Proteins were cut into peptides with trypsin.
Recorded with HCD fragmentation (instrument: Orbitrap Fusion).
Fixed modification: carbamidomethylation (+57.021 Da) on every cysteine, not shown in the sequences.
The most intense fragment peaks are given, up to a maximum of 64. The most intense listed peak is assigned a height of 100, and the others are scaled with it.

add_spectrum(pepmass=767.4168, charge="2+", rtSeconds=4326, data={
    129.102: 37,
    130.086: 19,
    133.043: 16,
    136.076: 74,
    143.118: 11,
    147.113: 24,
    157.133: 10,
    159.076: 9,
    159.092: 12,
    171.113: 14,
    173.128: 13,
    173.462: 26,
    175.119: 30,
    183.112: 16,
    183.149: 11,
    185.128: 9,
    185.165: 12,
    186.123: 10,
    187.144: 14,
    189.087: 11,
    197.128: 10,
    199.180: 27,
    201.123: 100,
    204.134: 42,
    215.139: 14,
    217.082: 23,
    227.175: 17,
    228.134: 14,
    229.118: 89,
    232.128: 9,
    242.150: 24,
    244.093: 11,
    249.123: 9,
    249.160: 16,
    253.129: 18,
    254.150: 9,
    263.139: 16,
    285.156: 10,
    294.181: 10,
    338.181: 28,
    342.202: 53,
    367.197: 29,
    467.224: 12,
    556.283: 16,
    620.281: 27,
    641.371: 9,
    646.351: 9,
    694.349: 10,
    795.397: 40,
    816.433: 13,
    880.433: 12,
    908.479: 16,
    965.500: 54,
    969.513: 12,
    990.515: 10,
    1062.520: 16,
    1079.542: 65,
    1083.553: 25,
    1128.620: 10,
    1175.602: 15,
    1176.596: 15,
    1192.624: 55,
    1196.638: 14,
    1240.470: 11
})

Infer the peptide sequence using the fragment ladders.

The precursor, m/z 767.4168 with charge state 2+, has neutral mass 1532.819 Da.

Here is the y series, read from the C-terminus and starting from water plus a proton (19.018):
y1 175.119: +156.101 = R
y2 338.181: +163.062 = Y
y3 467.224: +129.043 = E
y5 694.349: +227.125 = a gap that could be A + R, or L/I + N, or Q + V
y6 795.397: +101.048 = T
y7 908.479: +113.082 = L/I
y8 965.500: +57.021 = G
y9 1079.542: +114.042 = N
y10 1192.624: +113.082 = L/I
Intact peptide (MH+) less the final y ion: 341.20 = a stretch of undetermined residues

For the b series, read from the N-terminus and start from a proton (1.007):
b2 229.118: +228.111 = a gap that could be D + L/I, or E + V, or M + P
b3 342.202: +113.084 = L/I
b? 1196.638: +854.436 = a stretch of undetermined residues
MH+ - H2O - last b ion: 319.18 = a gap that could be R + Y

Putting the steps together: <gap 228.111>LLNGLT<gap 227.125>EYR. This is not a full sequence. L = Leu or Ile.

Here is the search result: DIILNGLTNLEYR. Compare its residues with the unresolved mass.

Gap 228.111 -> DI (228.111)
Gap 227.125 -> NL (227.127)
Peptide mass: 1532.820 Da (calculated).

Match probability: 0.99
Interpreted peaks:
y1	175.119
y2	338.181
y3	467.224
y5	694.349
y6	795.397
y7	908.479
y8	965.500
y9	1079.542
y10	1192.624
b2	229.118
b3	342.202
b11	1196.638
y9-NH3	1062.520
y10-NH3	1175.602
a2	201.123
int(GL-CO)	143.118
int(GL)	171.113
int(LT-CO)	187.144
int(LT-H2O)	197.128
int(II-CO)	199.180
int(LT)	215.139
int(II)	227.175
int(LN)	228.134
int(LNG)	285.156
Imm-Y	136.076
y10-NH3 M+1	1176.596